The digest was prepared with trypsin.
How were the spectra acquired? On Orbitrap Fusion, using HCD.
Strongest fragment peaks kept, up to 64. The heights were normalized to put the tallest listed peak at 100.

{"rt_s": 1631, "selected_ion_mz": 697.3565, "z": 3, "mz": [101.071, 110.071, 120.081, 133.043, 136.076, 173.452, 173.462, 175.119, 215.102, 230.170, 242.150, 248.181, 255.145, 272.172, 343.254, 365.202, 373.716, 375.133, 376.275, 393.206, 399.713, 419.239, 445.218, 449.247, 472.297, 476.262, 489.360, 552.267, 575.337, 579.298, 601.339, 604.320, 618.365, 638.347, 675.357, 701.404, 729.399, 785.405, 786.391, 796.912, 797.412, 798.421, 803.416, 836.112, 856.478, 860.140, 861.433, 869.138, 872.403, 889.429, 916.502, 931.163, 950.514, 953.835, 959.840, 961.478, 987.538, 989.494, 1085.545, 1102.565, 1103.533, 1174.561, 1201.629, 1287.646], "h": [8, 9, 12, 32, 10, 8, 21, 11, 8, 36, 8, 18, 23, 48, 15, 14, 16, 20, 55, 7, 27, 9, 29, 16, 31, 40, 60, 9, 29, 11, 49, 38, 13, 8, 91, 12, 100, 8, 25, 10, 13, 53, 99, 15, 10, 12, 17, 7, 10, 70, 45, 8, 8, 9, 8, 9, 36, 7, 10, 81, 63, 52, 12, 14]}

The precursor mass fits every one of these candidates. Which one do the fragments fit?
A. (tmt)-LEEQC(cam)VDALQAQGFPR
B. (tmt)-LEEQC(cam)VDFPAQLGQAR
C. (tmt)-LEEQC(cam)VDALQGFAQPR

A.

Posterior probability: 99%
Fragment annotation:
- b4, 729.40
- y7, 803.42
- y6, 675.36
- y10, 1102.57
- b5, 889.43
- b7, 1103.53
- b8, 1174.56
- b3, 601.34
- y2, 272.17
- y8, 916.50
- y4, 476.26
- y5, 604.32
- intact tag, 230.17
- y9, 987.54
- Imm-C(cam), 133.04
- b2, 472.30
- y7-NH3, 786.39
- y2-NH3, 255.15
- internal C(cam)VD, 375.13
- a5, 861.43
- b1, 343.25
- b9, 1287.65
- y11, 1201.63
- Imm-F, 120.08
- a4, 701.40
- y1, 175.12
- y10-NH3, 1085.55
- b5-NH3, 872.40
- y3, 419.24
- Imm-Q, 101.07
- internal VD, 215.10
- internal LQ, 242.15